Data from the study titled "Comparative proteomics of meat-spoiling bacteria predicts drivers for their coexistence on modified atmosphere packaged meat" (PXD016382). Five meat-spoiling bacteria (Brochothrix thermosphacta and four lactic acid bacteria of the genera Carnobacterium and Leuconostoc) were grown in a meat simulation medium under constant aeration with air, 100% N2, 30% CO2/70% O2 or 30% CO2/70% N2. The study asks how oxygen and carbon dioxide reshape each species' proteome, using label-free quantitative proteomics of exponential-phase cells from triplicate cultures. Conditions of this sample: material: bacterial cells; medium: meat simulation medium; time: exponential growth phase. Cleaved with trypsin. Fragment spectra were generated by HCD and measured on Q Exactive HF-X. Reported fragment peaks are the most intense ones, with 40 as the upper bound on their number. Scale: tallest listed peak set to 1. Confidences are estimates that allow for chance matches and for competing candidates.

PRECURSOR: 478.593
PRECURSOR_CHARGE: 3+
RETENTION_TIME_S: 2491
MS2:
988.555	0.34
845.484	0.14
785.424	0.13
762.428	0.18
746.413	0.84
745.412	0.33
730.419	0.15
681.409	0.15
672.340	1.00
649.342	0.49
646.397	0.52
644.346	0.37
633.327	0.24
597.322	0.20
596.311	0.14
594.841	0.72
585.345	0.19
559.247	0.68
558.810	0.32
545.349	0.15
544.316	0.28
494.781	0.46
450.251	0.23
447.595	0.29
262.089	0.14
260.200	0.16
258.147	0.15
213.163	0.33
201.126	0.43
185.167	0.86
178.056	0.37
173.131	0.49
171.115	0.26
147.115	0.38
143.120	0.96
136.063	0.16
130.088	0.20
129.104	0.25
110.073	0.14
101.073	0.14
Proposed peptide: DRETGLLNM[Oxidation]IQK
How sure: 90%
Modifications: oxidation on M9; Molecular formula: C59H104N18O21S; Monoisotopic mass: 1432.7344 Da; Organism: Carnobacterium maltaromaticum; Neutral mass: 1432.757 Da; Order not fixed by the main ion series: D1-L6, N8-Q11
Labelled peaks:
101.073,immonium Q
129.104,y1-18
130.088,y1-17
147.115,y1
258.147,y2-17
585.345,y5-64
644.346,a6
649.342,y5
672.340,b6
762.428,y6
785.424,b7